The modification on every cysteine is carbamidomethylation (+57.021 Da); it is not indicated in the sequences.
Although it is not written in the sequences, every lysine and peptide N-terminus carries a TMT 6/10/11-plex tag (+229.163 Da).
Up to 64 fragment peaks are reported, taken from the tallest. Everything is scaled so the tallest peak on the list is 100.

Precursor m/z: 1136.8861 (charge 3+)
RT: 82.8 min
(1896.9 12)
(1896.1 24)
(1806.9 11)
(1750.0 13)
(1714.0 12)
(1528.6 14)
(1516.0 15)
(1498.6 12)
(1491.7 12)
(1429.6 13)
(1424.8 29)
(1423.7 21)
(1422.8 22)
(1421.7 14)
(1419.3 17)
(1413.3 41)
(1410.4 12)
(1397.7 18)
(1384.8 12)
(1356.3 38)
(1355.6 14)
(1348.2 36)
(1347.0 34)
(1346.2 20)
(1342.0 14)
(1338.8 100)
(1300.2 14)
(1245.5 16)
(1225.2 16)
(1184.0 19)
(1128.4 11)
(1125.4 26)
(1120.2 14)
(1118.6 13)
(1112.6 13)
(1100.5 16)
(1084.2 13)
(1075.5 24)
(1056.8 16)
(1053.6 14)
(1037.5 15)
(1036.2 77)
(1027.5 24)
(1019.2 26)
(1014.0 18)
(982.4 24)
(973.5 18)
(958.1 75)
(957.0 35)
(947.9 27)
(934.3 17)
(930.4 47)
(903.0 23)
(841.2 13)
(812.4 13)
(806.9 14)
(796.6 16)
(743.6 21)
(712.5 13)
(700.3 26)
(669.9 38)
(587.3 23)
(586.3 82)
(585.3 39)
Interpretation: ASSAPPASSLY[Phospho]SSPVNSSAPLAEDIDPELAR (possible, 40%); none of these (possible, 60%)
Precursor neutral mass: 3407.636 Da
Peak identities:
* 585.3 = y_5
* 669.9 = y_12^2+
* 700.3 = y_6
* 947.9 = y_18^2+ or b_17-H2O^2+
* 957.0 = b_17^2+
* 1036.2 = b_19^2+
* 1075.5 = b_20-H2O^2+
* 1128.4 = y_10
* 1338.8 = y_12
* 1346.2 = b_25-H2O^2+
* 1355.6 = b_25^2+

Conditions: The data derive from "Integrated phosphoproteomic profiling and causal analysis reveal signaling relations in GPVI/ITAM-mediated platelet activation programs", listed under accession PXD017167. Origin (species): Homo sapiens. Experimental condition: material: washed platelets; clinical group: healthy; extract: phosphotyrosine immunoaffinity enriched peptides. Protein digestion was performed with trypsin. Note that the data were acquired on Orbitrap Fusion ETD with CID fragmentation. Fragment m/z values are accurate only to about 0.5.